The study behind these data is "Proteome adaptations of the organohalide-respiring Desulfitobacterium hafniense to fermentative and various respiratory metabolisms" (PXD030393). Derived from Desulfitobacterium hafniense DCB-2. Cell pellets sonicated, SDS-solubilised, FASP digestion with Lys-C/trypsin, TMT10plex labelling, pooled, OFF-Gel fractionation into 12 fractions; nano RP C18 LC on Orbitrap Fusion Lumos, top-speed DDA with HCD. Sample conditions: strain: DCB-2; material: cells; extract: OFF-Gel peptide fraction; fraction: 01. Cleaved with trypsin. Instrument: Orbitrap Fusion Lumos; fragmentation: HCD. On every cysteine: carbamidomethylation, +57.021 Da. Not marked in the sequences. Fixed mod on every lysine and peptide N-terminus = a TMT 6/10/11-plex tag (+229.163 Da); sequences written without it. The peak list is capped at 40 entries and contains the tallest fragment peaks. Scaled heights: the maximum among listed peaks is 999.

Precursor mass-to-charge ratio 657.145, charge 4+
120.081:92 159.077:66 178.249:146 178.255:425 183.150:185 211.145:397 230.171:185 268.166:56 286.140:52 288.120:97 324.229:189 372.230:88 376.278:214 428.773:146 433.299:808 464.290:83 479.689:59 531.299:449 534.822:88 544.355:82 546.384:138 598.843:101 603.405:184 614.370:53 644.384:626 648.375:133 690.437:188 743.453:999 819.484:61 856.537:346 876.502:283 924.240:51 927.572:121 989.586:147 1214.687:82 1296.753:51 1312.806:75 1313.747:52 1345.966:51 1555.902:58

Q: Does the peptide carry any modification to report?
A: None to report.

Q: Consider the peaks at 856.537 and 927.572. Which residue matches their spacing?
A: gap=71.035; residue=alanine (A); residue mass=71.037

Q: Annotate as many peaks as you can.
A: 376.28 = y1+ +K, 433.30 = y2+ +G, 546.38 = y3+ +I, 603.41 = y4+ +G, 690.44 = y5+ +S, 819.48 = y6+ +E, 876.50 = y7+ +G, 989.59 = y8+ +I, 1312.81 = y11+ +PLI, 531.30 = b3+ +SVD, 644.38 = b4+ +L, 743.45 = b5+ +V, 856.54 = b6+ +L, 927.57 = b7+ +A, 1214.69 = b10+ +TGE, 1313.75 = b11+ +V, 159.08 = internal TG, 183.15 = internal PL-CO, 211.15 = internal PL, 286.14 = internal GEV, 288.12 = internal TGE, 324.23 = internal PLI, 230.17 = cleaved tag

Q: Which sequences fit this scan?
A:
1. SVDLVLATGEVPLIIGESGIGK (0.99)

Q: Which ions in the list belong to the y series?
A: y1, y2, y3, y4, y5, y6, y7, y8 and y11.

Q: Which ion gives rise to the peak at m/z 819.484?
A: At m/z 819.484 the ion is y6+, which denotes the last 6 residues (ESGIGK), charge 1+.

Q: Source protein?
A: AAA ATPase (Dhaf_2042, B8FRU1), residues 9 to 30.